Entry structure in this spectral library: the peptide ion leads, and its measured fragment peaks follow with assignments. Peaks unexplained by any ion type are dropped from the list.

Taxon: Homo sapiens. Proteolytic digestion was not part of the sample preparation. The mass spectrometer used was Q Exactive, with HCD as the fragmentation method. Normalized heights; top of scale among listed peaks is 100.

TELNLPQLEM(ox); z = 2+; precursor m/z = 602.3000
84.045 11 E-H2O immonium
86.097 100 L/I immonium
101.071 6 Q immonium
102.055 18 E immonium
166.053 68 y1
203.102 17 a2
213.087 13 b2-H2O
215.139 7 int. EL-CO
226.118 25 int. PQ
228.134 17 int. LN
231.097 43 b2
243.133 9 int. EL
277.086 31 y2-H2O
295.096 14 y2
339.202 20 int. LPQ
344.181 12 b3
408.180 19 y3
458.224 25 b4
468.245 23 int. PQLE
543.315 7 a5
553.298 6 b5-H2O
554.284 7 b5-NH3
569.294 10 y5-CH4SO
571.308 27 b5
615.279 7 y5-H2O
633.291 87 y5
746.374 6 y6
796.424 6 b7
Match probability: 99%